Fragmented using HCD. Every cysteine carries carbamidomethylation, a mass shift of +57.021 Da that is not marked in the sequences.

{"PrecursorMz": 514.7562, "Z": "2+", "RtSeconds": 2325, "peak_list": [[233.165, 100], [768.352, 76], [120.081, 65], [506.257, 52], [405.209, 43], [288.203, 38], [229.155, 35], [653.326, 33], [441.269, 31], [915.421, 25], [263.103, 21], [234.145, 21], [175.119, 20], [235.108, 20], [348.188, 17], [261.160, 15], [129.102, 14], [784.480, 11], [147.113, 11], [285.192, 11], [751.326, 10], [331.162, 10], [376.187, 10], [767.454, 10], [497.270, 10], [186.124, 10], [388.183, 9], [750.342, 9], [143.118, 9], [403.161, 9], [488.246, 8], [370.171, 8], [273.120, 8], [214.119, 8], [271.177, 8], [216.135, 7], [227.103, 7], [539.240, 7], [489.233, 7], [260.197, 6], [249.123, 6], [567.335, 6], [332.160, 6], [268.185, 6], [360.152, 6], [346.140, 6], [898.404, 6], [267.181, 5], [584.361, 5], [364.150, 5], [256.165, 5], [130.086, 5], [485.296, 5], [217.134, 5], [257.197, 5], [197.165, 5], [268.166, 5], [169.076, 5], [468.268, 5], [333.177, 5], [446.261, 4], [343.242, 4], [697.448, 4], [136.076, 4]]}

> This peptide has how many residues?
Number of residues: 9.

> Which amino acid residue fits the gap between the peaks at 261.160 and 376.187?
The residue mass of aspartate (D) is 115.027, which matches the gap of 115.027.

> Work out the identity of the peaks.
ion	m/z
y1	147.113
y2	234.145
y3	348.188
y4	405.209
y5	506.257
y6	653.326
y7	768.352
y8	915.421
b2	261.160
b3	376.187
y1-H2O	129.102
y1-NH3	130.086
y2-H2O	216.135
y3-NH3	331.162
y4-NH3	388.183
y5-H2O	488.246
y5-NH3	489.233
y7-H2O	750.342
y7-NH3	751.326
a2	233.165
int. FD-CO	235.108
int. FT	249.123
int. FD	263.103
int. TGN	273.120
int. DFT-H2O	346.140
int. TGNS	360.152
int. DFT	364.150
immonium F	120.081

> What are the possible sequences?
LFDFTGNSK (99%)

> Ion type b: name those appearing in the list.
b2 and b3.

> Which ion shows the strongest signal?
The annotation at m/z 233.165 is a2, which stands for the first 2 residues (LF), charge 1+, minus CO.